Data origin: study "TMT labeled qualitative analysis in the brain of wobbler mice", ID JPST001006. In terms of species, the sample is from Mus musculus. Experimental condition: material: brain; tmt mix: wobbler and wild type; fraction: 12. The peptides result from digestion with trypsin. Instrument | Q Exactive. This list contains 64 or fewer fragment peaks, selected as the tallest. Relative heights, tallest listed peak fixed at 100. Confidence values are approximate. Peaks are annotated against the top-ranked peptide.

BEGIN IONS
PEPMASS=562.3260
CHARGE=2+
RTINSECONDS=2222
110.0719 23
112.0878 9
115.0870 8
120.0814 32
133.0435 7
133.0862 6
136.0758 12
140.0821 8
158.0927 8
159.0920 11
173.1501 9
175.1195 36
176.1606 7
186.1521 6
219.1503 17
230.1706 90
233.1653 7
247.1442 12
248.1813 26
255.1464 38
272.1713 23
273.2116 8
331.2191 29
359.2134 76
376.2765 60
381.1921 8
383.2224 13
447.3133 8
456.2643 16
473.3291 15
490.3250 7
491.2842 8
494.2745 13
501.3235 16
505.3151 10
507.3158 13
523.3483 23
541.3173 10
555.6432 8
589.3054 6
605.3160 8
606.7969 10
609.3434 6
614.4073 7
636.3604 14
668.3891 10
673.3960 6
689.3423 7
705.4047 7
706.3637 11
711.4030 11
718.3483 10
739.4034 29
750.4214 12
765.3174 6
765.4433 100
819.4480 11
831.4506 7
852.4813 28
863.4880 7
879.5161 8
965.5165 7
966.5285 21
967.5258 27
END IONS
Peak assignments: y1 +R at 175.1195, y2 +P at 272.1713, y5 +PWL at 668.3891, y6 +P at 765.4433, y6²⁺ at 383.2224, b1 +[TMT6plex]-E at 359.2134, b2 +P at 456.2643, b4 +PW at 739.4034, b5 +L at 852.4813, y1-NH3 at 158.0927, y2-NH3 at 255.1464, a1 at 331.2191, a4 at 711.4030, internal PPW at 381.1921, internal PPWL at 494.2745, imm R-NH3 at 112.0878, imm W at 159.0920, whole tag at 230.1706
Assignment: [TMT6plex]-EPPWLPR
P(correct): 0.85
Mods: a TMT 6/10/11-plex tag on the N-terminus; Chemical formula: C51[13C]4H83N12[15N]O12; Error: -1.3 ppm; Matched intensity: 49%; Source protein: Voltage-dependent R-type calcium channel subunit alpha-1E (Cacna1e, Q61290)